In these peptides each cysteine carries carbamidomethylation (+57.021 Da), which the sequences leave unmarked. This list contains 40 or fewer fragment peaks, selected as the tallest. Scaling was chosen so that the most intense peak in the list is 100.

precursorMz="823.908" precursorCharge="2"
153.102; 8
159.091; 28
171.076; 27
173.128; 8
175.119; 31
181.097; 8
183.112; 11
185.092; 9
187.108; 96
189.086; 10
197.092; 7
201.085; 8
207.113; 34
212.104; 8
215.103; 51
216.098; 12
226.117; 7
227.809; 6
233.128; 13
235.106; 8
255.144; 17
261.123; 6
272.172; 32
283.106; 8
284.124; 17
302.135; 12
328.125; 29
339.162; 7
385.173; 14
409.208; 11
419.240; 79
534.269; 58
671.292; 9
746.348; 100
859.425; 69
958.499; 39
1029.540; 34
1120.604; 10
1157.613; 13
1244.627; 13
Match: DVSTSQAVLPDDFPR - 99%
Modifications: none; Molecular formula: C71H111N19O26; Theoretical neutral mass: 1645.7948 Da; Share of listed intensity explained: 75%; Backbone bonds with an ion: 11 of 14; Neutral mass: 1645.801 Da; Order taken from the database: D1-V2, S5-Q6, P10-D11
Annotation:
- 171.08: ST-H2O internal
- 175.12: y1
- 187.11: a2
- 189.09: ST internal
- 197.09: b2-H2O
- 215.10: b2
- 216.10: SQ internal
- 255.14: y2-NH3
- 272.17: y2
- 284.12: b3-H2O
- 302.14: b3
- 385.17: b4-H2O
- 419.24: y3
- 534.27: y4
- 671.29: b7-H2O
- 746.35: y6
- 859.43: y7
- 958.50: y8
- 1029.54: y9
- 1244.63: y11

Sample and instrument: Organism(s): Mus musculus. The proteins were cleaved with trypsin. Instrument: Q Exactive; fragmentation: HCD.